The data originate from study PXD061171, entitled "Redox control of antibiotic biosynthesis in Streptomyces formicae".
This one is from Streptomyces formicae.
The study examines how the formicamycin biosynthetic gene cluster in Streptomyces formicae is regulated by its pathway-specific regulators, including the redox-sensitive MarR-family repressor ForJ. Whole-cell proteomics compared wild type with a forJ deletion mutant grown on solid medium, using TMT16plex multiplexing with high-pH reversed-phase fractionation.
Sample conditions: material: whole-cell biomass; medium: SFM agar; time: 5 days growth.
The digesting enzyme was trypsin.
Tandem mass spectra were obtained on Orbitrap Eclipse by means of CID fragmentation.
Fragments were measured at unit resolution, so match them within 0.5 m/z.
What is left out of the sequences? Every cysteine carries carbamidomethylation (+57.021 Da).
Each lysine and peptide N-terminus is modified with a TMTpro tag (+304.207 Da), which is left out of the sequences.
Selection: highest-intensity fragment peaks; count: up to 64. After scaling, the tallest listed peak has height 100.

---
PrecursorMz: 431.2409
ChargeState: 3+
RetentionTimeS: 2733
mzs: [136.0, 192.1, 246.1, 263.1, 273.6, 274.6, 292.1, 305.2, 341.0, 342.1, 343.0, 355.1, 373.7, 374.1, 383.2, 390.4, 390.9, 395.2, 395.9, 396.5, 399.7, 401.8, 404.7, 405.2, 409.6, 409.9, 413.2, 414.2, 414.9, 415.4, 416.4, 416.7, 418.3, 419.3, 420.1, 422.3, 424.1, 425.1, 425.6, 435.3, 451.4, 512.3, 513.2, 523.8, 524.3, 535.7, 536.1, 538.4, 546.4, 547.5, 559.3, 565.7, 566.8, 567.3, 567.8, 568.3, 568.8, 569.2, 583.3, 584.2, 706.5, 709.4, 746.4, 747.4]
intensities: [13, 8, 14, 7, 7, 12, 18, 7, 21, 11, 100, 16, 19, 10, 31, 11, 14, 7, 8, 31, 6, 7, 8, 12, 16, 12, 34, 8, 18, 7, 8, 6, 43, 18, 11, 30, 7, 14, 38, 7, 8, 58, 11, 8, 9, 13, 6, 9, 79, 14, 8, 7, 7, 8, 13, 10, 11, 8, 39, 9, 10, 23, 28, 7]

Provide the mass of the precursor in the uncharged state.
1290.701 Da [(m/z − 1.00728) × 3].

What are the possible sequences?
* LQYAEHAR, confident

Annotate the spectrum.
136.0 (Imm-Y) | 192.1 (y3++) | 246.1 (y2) | 292.1 (y5++) | 373.7 (y6++) | 383.2 (y3) | 390.9 (b4++) | 418.3 (b1) | 425.6 (p-H2O+++) | 512.3 (y4) | 513.2 (y4 M+1) | 523.8 (b6++) | 546.4 (b2) | 547.5 (b2 M+1) | 559.3 (b7++) | 583.3 (y5) | 584.2 (y5 M+1) | 709.4 (b3) | 746.4 (y6) | 747.4 (y6 M+1)

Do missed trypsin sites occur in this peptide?
Zero missed sites.

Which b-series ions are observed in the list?
b1, b2, b3, b4, b6 and b7.

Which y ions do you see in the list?
y2, y3, y4, y5 and y6.